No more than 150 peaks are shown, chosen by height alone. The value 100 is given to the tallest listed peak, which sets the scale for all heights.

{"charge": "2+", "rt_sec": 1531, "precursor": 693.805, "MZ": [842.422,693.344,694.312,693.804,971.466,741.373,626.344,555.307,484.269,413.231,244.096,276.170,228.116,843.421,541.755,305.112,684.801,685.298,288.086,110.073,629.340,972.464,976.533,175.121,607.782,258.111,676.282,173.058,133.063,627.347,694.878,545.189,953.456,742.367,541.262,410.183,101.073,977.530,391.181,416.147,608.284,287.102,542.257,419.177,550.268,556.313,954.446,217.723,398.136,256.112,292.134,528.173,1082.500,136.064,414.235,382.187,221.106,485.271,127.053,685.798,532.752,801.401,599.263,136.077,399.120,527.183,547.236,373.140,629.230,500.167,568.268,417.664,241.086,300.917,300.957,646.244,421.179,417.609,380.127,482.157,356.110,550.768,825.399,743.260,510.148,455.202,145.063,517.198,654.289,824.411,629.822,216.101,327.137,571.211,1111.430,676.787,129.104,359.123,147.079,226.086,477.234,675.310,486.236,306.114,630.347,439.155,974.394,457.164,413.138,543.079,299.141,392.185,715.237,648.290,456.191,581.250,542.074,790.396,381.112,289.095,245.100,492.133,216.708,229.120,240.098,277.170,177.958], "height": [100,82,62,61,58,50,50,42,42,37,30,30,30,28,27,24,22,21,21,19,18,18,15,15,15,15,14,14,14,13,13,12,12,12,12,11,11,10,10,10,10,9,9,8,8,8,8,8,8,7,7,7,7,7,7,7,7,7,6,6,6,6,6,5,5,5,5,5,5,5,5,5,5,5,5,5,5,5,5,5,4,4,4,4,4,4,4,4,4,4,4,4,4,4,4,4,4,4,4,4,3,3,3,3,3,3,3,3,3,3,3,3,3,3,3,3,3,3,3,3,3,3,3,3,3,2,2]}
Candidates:
- GDDQETDAAAHTR	near certain, 99%
Chemical formula: C53H83N19O25 | Calculated monoisotopic mass: 1385.5807 Da | Backbone bonds with an ion: 11 of 12 | Precursor neutral mass: 1385.595 Da
What each peak is:
y1 175.121
y2 276.170
y3 413.231
y4 484.269
y5 555.307
y6 626.344
y7 741.373
y8 842.422
y9 971.466
y9^2+ 486.236
y10^2+ 550.268
y11^2+ 607.782
b2 173.058
b3 288.086
b4 416.147
b5 545.189
b6 646.244
y8-18 824.411
y8-17 825.399
y9-18 953.456
y9-17 954.446
y9-18^2+ 477.234
y10-17 1082.500
y10-18^2+ 541.262
y10-17^2+ 541.755
y11-17^2+ 599.263
b4-18 398.136
b4-17 399.120
b5-18 527.183
b7-18 743.260
a2 145.063
a5 517.198
precursor-18^2+ 684.801
precursor^2+ 693.804
int. DQ-28 216.101
int. DQ 244.096
int. QE 258.111
int. DDQ 359.123
int. DQE 373.140
imm. Q 101.073
imm. H 110.073
int. DQ M+1 245.100
y2 M+1 277.170
y3 M+1 414.235
y4 M+1 485.271
y10-17^2+ M+1 542.257
y10^2+ M+1 550.768
y5 M+1 556.313
y11^2+ M+1 608.284
y6 M+1 627.347
precursor-18^2+ M+1 685.298
precursor-18^2+ M+2 685.798
y8 M+1 843.421
y9 M+1 972.464

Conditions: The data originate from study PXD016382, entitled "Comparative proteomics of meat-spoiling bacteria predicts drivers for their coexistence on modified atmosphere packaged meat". Recorded for this sample: material: bacterial cells; medium: meat simulation medium; time: exponential growth phase. The peptides come from proteins digested with trypsin. Acquired on Q Exactive HF-X with HCD.